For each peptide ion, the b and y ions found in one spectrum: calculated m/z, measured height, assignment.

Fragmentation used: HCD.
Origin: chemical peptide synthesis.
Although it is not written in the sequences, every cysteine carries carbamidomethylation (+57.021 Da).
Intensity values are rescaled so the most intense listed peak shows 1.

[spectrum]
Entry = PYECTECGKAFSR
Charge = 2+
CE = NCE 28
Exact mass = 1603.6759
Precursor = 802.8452
175.1190,0.130 [y1]
261.1234,0.540 [b2]
262.1510,0.170 [y2]
390.1660,0.530 [b3]
409.2194,0.280 [y3]
480.2565,0.430 [y4]
528.2505,0.050 [y9(2+)]
550.1966,0.200 [b4]
608.2659,0.250 [y10(2+)]
608.3515,0.080 [y5]
651.2443,0.080 [b5]
665.3729,0.250 [y6]
672.7872,1.000 [y11(2+)]
754.3188,0.680 [y12(2+)]
780.2869,0.140 [b6]
825.4036,0.550 [y7]
940.3175,0.050 [b7]
954.4462,0.390 [y8]
1055.4939,0.540 [y9]
1125.4340,0.130 [b9]
1196.4711,0.080 [b10]
1215.5245,0.730 [y10]
1343.5394,0.070 [b11]
1344.5671,0.690 [y11]
1430.5715,0.050 [b12]
1507.6304,0.150 [y12]

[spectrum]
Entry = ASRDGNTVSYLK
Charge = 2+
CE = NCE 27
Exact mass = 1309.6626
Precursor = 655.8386
147.1128,0.680 [y1]
260.1969,0.530 [y2]
315.1775,0.070 [b3]
401.1961,0.070 [b8(2+)]
423.2602,0.260 [y3]
430.2045,0.110 [b4]
444.7121,0.160 [b9(2+)]
510.2922,0.410 [y4]
526.2438,0.080 [b10(2+)]
582.7858,0.090 [b11(2+)]
601.2689,0.050 [b6]
609.3607,0.060 [y5]
702.3165,0.140 [b7]
801.3849,0.360 [b8]
881.4727,0.130 [y8]
888.4170,0.540 [b9]
996.4996,0.090 [y9]
1051.4803,1.000 [b10]
1164.5643,0.850 [b11]

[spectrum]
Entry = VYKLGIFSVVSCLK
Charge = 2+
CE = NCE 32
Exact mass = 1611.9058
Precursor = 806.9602
147.1128,0.100 [y1]
260.1969,0.080 [y2]
263.1390,0.200 [b2]
391.2340,0.130 [b3]
420.2275,0.170 [y3]
504.3181,0.510 [b4]
507.2596,0.480 [y4]
561.3395,0.140 [b5]
606.3279,0.280 [y5]
674.4236,0.130 [b6]
675.8943,0.480 [y12(2+)]
705.3964,0.110 [y6]
757.4260,0.080 [y13(2+)]
792.4284,0.300 [y7]
821.4920,0.040 [b7]
908.5240,0.020 [b8]
939.4968,0.650 [y8]
1007.5924,0.030 [b9]
1052.5809,0.180 [y9]
1106.6609,0.020 [b10]
1109.6023,1.000 [y10]
1222.6864,0.620 [y11]
1350.7814,0.130 [y12]
1353.7235,0.010 [b12]

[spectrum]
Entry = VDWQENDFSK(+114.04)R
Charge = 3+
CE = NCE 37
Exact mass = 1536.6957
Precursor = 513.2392
175.1190,0.450 [y1]
215.1026,0.210 [b2]
326.1823,0.040 [y4(2+)]
401.1819,0.050 [b3]
417.2568,0.250 [y2]
504.2889,1.000 [y3]
529.2405,0.060 [b4]
651.3573,0.830 [y4]
766.3842,0.350 [y5]
880.4272,0.450 [y6]
1009.4697,0.600 [y7]
1137.5283,0.200 [y8]

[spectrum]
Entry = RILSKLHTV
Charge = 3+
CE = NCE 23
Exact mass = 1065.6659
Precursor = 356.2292
110.0706,0.050 [imm. H]
118.0863,0.130 [y1]
219.1339,0.280 [y2]
270.1924,0.310 [b2]
299.1896,0.110 [y5(2+)]
383.2765,0.210 [b3]
424.7769,1.000 [b7(2+)]
469.2769,0.280 [y4]
470.3085,0.160 [b4]
475.3007,0.270 [b8(2+)]
597.3719,0.230 [y5]
684.4039,0.090 [y6]

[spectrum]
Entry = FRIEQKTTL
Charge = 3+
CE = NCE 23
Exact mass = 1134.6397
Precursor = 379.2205
132.1019,0.809 [y1]
152.5920,0.045 [b2(2+)]
209.1341,0.045 [b3(2+)]
233.1496,0.157 [y2]
273.6554,0.315 [b4(2+)]
295.6790,0.045 [y5(2+)]
304.1768,0.775 [b2]
334.1973,0.056 [y3]
337.6847,0.045 [b5(2+)]
401.7321,0.045 [b6(2+)]
417.2609,0.449 [b3]
452.2560,0.270 [b7(2+)]
462.2922,0.494 [y4]
494.7929,0.607 [y8(2+)]
502.7798,1.000 [b8(2+)]
546.3035,0.528 [b4]
590.3508,0.371 [y5]
674.3621,0.405 [b5]
719.3934,0.067 [y6]
802.4570,0.259 [b6]

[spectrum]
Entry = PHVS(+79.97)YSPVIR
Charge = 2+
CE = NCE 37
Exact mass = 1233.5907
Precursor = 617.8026
175.1190,0.240 [y1]
235.1190,1.000 [b2]
288.2030,0.020 [y2]
334.1874,0.070 [b3]
484.3242,0.180 [y4]
569.2762,0.080 [y9(2+)]
571.3562,0.110 [y5]
734.4196,0.280 [y6]
901.4179,0.050 [y7]

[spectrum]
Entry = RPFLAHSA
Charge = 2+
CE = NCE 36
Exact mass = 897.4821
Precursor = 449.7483
177.0870,0.120 [y2]
254.1611,0.020 [b2]
314.1459,0.060 [y3]
361.7085,0.080 [b6(2+)]
385.1830,0.010 [y4]
401.2296,0.060 [b3]
405.2245,0.080 [b7(2+)]
514.3137,0.190 [b4]
585.3508,1.000 [b5]
722.4097,0.050 [b6]

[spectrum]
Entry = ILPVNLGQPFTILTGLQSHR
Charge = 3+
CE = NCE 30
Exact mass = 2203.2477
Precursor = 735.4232
175.1190,0.120 [y1]
227.1754,0.310 [b2]
312.1779,0.090 [y2]
320.6799,0.020 [y5(2+)]
324.2282,0.040 [b3]
349.1906,0.040 [y6(2+)]
399.2099,0.160 [y3]
399.7145,0.180 [y7(2+)]
456.2565,0.100 [y8(2+)]
512.7985,0.050 [y9(2+)]
527.2685,0.210 [y4]
537.3395,0.030 [b5]
563.3224,0.060 [y10(2+)]
640.3525,0.160 [y5]
650.4236,0.030 [b6]
685.3830,0.730 [y12(2+)]
697.3740,0.700 [y6]
749.4122,0.070 [y13(2+)]
777.9230,0.380 [y14(2+)]
798.4217,1.000 [y7]
834.4650,0.210 [y15(2+)]
891.4865,0.540 [y16(2+)]
911.5057,0.720 [y8]
941.0207,0.130 [y17(2+)]
989.5471,0.560 [y18(2+)]
1024.5898,0.310 [y9]
1125.6375,0.250 [y10]
1180.6725,0.060 [b11]
1272.7059,0.070 [y11]
1369.7587,0.780 [y12]
1497.8173,0.030 [y13]
1554.8387,0.100 [y14]